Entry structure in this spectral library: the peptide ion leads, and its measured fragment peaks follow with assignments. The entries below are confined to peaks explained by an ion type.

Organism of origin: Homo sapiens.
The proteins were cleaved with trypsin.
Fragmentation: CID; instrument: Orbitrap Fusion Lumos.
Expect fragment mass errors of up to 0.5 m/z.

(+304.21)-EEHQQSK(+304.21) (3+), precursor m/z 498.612
350.81 | 0.10 "b3^2";
397.88 | 0.14 "y4^2";
414.96 | 1.00 "b4^2";
434.24 | 0.47 "b1";
451.39 | 0.42 "y1";
452.39 | 0.10 "y1 13C";
479.00 | 0.86 "b5^2";
513.33 | 0.14 "b6-H2O^2";
522.36 | 0.39 "b6^2";
530.94 | 0.39 "y6^2";
563.39 | 0.13 "b2";
649.32 | 0.11 "y3-NH3";
666.38 | 0.50 "y3";
700.33 | 0.60 "b3";
701.45 | 0.12 "b3 13C"
Confidence: very strong, 99%